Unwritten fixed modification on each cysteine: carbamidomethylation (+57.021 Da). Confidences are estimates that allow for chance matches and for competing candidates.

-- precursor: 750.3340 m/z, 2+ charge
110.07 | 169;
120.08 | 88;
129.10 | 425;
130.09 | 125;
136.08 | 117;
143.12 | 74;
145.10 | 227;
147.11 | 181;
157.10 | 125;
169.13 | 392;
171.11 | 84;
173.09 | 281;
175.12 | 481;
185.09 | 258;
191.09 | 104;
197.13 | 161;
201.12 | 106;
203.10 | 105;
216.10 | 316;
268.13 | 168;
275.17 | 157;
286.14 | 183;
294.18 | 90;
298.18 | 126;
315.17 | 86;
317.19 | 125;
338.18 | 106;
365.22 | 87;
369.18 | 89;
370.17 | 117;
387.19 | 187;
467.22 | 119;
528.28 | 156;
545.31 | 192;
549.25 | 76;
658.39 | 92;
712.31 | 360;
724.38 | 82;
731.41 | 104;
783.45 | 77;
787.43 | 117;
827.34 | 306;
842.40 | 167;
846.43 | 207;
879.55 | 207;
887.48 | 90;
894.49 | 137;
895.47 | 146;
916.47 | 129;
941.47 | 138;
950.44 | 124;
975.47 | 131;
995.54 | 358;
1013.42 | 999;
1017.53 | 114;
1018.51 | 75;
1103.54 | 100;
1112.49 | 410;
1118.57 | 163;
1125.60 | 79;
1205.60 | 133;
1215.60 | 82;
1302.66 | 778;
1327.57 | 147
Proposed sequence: TASQVWDYCVDR
Estimated confidence: 99%
Molecular formula: C64H94N18O22S; Error: +1.6 ppm; Share of listed intensity explained: 30%; Bonds covered: 7 of 11; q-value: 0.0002; Protein: non-specific serine/threonine protein kinase (SRIMR7_28700, A0ABY3Z7P0); Species: Streptomyces rimosus; Observed mass: 1498.653 Da; Order taken from the database: T1-A2, S3-Q4, C9-D11
Peaks accounted for:
- y7, 1013.42
- y1, 175.12
- y8, 1112.49
- y5, 712.31
- y6, 827.34
- b2, 173.09
- a2, 145.10
- y10, 1327.57
- b4-H2O, 370.17
- Y immonium, 136.08
- internal-SQV, 315.17
- y4, 549.25

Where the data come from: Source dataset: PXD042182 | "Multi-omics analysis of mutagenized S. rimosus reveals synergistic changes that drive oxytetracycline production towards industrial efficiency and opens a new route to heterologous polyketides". The sample material stems from Streptomyces rimosus subsp. rimosus. Sample conditions: material: cells. Proteins were cut into peptides with trypsin. Acquired on Q Exactive HF. Fragments with a clear isotope pattern were recalculated as singly charged ions.